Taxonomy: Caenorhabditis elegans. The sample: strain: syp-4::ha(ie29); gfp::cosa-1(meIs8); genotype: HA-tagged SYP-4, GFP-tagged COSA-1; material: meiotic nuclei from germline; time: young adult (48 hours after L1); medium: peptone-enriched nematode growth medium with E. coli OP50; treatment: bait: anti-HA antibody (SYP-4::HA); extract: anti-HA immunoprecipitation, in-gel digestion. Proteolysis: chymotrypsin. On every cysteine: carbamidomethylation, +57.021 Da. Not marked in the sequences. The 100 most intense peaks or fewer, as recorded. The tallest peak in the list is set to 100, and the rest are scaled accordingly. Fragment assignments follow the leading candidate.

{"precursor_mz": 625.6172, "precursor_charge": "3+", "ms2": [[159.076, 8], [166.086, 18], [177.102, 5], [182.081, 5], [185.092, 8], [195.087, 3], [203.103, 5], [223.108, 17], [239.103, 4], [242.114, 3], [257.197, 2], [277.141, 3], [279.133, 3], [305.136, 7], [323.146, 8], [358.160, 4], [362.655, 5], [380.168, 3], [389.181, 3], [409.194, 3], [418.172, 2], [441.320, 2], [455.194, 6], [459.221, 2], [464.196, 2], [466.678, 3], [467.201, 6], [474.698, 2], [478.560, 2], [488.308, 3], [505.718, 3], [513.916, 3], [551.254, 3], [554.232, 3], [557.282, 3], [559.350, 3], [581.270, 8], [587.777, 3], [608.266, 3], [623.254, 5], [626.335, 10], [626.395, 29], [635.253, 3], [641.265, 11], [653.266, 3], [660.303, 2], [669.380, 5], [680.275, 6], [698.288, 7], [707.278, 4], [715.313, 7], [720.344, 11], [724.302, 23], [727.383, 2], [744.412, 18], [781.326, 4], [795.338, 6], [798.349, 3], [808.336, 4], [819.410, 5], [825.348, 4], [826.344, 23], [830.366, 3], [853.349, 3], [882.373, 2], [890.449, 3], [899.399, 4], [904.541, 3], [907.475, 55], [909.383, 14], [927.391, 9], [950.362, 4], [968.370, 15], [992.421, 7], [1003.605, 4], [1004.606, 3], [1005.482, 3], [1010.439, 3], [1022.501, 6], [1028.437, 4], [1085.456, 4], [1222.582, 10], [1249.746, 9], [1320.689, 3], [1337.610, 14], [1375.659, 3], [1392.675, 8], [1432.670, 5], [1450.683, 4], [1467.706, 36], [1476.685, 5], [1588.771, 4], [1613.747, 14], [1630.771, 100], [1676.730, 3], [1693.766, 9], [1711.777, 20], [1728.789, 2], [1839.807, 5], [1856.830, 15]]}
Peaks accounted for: 182.081 y1 | 239.103 y2 | 362.655 b6++ | 409.194 internal DHR | 418.172 b7-H2O++ | 581.270 y5 | 635.253 b5-H2O | 653.266 b5 | 660.303 y12-H2O++ | 707.278 b6-NH3 | 720.344 y6-NH3 | 724.302 b6 | 819.410 y7-NH3 | 825.348 a7 | 853.349 b7 | 890.449 y8-NH3 | 907.475 y8 | 950.362 b8-H2O | 968.370 b8 | 1005.482 y9-NH3 | 1022.501 y9 | 1222.582 y11 | 1337.610 y12 | 1476.685 y13-NH3 | 1613.747 y14-NH3 | 1630.771 y14 | 1676.730 b15-NH3 | 1693.766 b15
Proposed peptides:
- EDHRDAEDAVRARDGY - 99%
PTMs: none
Chemical formula: C75H115N27O30
Explained intensity: 41%
Observed mass: 1873.830 Da